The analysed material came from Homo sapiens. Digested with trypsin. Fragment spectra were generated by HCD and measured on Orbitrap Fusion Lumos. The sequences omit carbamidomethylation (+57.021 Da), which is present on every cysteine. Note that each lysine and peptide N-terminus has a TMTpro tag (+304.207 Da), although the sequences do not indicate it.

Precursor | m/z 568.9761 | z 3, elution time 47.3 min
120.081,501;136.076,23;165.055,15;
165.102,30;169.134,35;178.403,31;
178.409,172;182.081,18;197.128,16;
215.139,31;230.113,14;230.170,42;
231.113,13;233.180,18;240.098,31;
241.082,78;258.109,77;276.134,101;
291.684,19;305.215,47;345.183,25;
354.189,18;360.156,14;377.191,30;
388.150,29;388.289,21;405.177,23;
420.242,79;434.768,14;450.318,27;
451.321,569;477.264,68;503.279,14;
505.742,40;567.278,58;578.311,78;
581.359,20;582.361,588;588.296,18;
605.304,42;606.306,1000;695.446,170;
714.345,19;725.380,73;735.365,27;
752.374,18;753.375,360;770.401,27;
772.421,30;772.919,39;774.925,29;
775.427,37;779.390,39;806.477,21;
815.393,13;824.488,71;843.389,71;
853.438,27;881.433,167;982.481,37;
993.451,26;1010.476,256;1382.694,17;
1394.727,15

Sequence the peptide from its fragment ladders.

Precursor at m/z 568.9761 and 3+, hence neutral mass 1703.906 Da.

The y series goes from the C-terminus, and its starting value is water plus a proton (19.018):
y1 451.321: +432.303 = K(+304.21)
y2 582.361: +131.040 = M
y3 695.446: +113.085 = L/I
y4 824.488: +129.042 = E
Mass difference, last y ion to MH+: 880.43 = an unassigned stretch

b series, read from the N-terminus, beginning at a proton (1.007):
b1 420.242: +419.235 = D with the terminal +304.21
b2 477.264: +57.022 = G
b3 606.306: +129.042 = E
b4 753.375: +147.069 = F
b5 881.433: +128.058 = Q
b6 1010.476: +129.043 = E
Delta (MH+ - H2O - last b): 676.43 = an unassigned stretch

The match is DGEFQELMK (calculated mass 1703.905 Da). The steps do not tell L from I, so the letters chosen there are not shown by the ladders.

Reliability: high, 99%
Peak assignments: 120.081 (Imm-F) | 230.113 (internal-QE-28) | 240.098 (internal-QE-18) | 258.109 (internal-QE) | 276.134 (internal-FQ) | 291.684 (y2^2+) | 305.215 (whole tag) | 405.177 (internal-EFQ) | 420.242 (b1) | 451.321 (y1) | 477.264 (b2) | 578.311 (a3) | 582.361 (y2) | 588.296 (b3-18) | 606.306 (b3) | 695.446 (y3) | 725.380 (a4) | 735.365 (b4-18) | 753.375 (b4) | 806.477 (y4-18) | 824.488 (y4) | 853.438 (a5) | 881.433 (b5) | 982.481 (a6) | 993.451 (b6-17) | 1010.476 (b6)